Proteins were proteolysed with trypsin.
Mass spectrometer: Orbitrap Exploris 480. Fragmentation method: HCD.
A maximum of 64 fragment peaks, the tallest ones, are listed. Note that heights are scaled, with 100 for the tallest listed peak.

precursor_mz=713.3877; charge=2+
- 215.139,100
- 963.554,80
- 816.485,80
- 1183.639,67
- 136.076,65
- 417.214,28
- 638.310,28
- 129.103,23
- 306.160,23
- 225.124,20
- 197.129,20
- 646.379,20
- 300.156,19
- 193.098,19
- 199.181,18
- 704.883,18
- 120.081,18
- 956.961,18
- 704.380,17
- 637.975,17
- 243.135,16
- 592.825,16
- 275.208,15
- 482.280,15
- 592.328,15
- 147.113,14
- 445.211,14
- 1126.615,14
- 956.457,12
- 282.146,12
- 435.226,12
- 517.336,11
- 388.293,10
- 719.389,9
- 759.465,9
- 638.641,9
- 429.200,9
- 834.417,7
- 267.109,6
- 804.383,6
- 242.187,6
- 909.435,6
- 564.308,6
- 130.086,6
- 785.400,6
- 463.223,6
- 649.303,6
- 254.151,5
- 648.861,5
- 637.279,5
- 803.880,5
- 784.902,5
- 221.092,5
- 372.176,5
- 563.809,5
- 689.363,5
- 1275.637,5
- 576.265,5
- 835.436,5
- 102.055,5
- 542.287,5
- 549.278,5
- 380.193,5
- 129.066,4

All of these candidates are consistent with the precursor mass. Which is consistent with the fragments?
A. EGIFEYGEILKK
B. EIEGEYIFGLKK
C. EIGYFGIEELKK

(C)
Counting the matched b and y ions gives 8 for A, 9 for B and 18 for C.

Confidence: confident
Fragment matches:
102.055 a1
120.081 immonium F
129.103 y1-H2O
130.086 y1-NH3
136.076 immonium Y
147.113 y1
193.098 int. GY-CO
215.139 a2
221.092 int. GY
225.124 b2-H2O
242.187 int. LK
243.135 b2
275.208 y2
282.146 b3-H2O
300.156 b3
372.176 int. IEE
388.293 y3
429.200 int. GIEE
435.226 a4
445.211 b4-H2O
463.223 b4
482.280 y8++
517.336 y4
563.809 y9++
564.308 y9++ iso1
592.328 y10++
592.825 y10++ iso1
646.379 y5
648.861 y11++
649.303 b6-H2O
704.380 prec-H2O++
704.883 prec-H2O++ iso1
759.465 y6
816.485 y7
909.435 b8
963.554 y8
1126.615 y9
1183.639 y10